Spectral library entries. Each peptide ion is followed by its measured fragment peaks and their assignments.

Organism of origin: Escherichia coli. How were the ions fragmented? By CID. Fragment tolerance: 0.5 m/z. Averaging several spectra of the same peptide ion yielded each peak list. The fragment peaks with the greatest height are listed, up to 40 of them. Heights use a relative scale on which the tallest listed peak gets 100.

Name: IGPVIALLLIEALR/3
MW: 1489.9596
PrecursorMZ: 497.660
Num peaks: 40
185.00 2
227.10 2
244.70 11 y4 2+
245.80 1
333.70 3
357.90 5 y6 2+
365.80 6
380.10 4
389.10 4
389.80 1
405.50 2
414.10 100 y7 2+
415.40 8
447.90 2
459.10 2
470.50 2
472.30 2
477.30 3
479.50 3
480.40 1
484.40 1
485.30 1
486.40 4
488.30 58 y4
489.40 12 y4 13C
535.70 2
601.30 27 y5
602.50 5
612.30 2
616.30 3
617.20 3
645.40 6
660.50 6
672.50 15
673.40 2
688.80 17
689.40 17 y13 2+
700.40 1
716.70 2
731.60 2
Probability correct: 99%

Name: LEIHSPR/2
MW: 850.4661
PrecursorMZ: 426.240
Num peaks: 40
215.30 12 a2
233.20 8
239.80 7 y4-H2O 2+
243.10 39 b2
244.00 5
248.80 21 y4 2+
251.10 11
272.10 10 y2
296.40 22
305.20 100 y5 2+
305.80 18
356.00 6
359.30 66 y3
360.50 24
361.40 11
369.70 19 y6 2+
375.10 5
390.70 6
393.30 8
403.70 93
408.30 38
409.10 8
411.70 12
417.10 94 prec-H2O 2+
417.90 30
465.10 9
478.40 7 y4-H2O
493.30 16 b4
494.10 8
496.20 82 y4
497.30 16 y4 13C
525.40 6
531.80 11
580.40 5 b5
590.30 21
591.30 8
609.40 60 y5
610.30 13 y5 13C
622.30 9
737.70 7
Probability correct: 98%